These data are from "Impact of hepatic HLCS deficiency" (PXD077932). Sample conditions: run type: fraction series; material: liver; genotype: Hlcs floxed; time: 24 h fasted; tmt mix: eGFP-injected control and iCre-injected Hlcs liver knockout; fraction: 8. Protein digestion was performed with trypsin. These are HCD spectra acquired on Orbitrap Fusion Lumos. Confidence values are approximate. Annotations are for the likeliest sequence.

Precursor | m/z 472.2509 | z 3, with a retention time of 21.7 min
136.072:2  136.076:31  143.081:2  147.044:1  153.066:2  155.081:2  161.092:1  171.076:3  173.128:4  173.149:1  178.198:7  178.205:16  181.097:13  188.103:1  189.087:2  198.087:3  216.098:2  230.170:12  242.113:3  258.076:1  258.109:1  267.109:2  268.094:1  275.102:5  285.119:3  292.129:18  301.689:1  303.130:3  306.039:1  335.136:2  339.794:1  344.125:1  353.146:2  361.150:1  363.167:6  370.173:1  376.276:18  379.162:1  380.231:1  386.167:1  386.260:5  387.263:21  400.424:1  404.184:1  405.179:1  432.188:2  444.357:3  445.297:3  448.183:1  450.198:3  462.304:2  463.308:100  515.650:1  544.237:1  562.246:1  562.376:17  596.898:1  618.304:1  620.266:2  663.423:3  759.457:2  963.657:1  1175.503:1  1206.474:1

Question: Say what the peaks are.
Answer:
mz,ion
463.31,y2
136.08,imm Y
292.13,b2
376.28,y1
562.38,y3
230.17,whole tag
363.17,b3
275.10,b2-NH3
171.08,internal-ST-H2O
445.30,y2-H2O
198.09,internal-NT-H2O
450.20,b4
663.42,y4
303.13,internal-TSN
285.12,internal-TSN-H2O
189.09,internal-ST
620.27,b6-H2O
432.19,b4-H2O
216.10,internal-NT
759.46,y5-H2O
188.10,internal-NT-CO
161.09,internal-ST-CO
380.23,y5-H2O^2

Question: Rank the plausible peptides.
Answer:
- YQASTSNTVSK[+229.1629] 0.99

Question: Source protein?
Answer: Caveolae-associated protein 2 (Cavin2, Q63918), residues 103 to 113.

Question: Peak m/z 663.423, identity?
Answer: m/z 663.423 is due to y4, that is, the last 4 residues (TVSK), charge 1+.

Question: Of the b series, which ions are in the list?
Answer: b2, b3 and b4.

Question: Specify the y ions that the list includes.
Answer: y1, y2, y3 and y4.